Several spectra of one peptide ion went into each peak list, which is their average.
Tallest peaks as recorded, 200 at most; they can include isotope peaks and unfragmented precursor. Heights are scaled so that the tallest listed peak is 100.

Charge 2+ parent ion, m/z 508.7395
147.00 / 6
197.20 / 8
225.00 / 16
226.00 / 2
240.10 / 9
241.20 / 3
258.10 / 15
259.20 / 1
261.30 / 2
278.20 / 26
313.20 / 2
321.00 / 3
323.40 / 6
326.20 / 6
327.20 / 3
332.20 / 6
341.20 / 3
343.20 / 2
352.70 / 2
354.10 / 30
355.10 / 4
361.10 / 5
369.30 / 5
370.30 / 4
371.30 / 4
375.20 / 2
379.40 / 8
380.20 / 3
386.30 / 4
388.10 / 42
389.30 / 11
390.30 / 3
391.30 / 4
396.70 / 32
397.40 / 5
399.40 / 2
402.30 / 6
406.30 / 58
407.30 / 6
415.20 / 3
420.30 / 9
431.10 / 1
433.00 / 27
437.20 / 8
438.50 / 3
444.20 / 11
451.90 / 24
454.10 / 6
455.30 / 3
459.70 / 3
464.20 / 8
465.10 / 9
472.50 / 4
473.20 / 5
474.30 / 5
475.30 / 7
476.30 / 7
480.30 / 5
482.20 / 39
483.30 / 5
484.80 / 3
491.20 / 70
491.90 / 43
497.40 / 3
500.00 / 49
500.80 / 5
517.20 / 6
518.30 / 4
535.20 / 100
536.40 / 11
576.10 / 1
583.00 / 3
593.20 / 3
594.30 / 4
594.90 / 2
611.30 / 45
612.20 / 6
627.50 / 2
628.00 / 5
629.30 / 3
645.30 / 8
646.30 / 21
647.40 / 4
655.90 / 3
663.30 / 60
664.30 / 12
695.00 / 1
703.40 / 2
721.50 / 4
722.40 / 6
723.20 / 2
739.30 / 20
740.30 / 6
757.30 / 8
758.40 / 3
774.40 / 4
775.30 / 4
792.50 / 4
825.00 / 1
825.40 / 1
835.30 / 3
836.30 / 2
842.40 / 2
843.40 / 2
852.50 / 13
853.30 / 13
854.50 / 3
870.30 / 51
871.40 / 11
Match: Q[Gln->pyro-Glu]LEQEQMK
Estimated probability: 0.99
Alternative assignments: nothing close
Modified residues: cyclisation to pyroglutamate on Q1; Elemental formula: C42H69N11O16S; Theoretical neutral mass: 1015.4644 Da; Intensity explained: 61%; Cleavages seen: 6 of 7; Protein's organism: Escherichia coli; Order taken from the database: Q1-L2
Matched peaks: y1+ (147.00); a2+ (197.20); b2+ (225.00); y2+ (278.20); a3+ (326.20); b3+ (354.10); b3+ iso1 (355.10); y3-H2O+ (388.10); y3-H2O+ iso1 (389.30); y6++ (396.70); y3+ (406.30); y3+ iso1 (407.30); y7-H2O++ (444.20); b4-H2O+ (464.20); b4-NH3+ (465.10); b4+ (482.20); b4+ iso1 (483.30); precursor-H2O++ (500.00); y4-H2O+ (517.20); y4+ (535.20); b5-H2O+ (593.20); b5-NH3+ (594.30); b5+ (611.30); b5+ iso1 (612.20); y5-H2O+ (645.30); y5-NH3+ (646.30); y5-NH3+ iso1 (647.40); y5+ (663.30); y5+ iso1 (664.30); b6+ (739.30); b6+ iso1 (740.30); y6-H2O+ (774.40); b7+ (870.30); b7+ iso1 (871.40)

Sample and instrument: The sample originates from Escherichia coli. Fragmentation mode: CID. Fragment masses are of low resolution, good to about 0.5 m/z.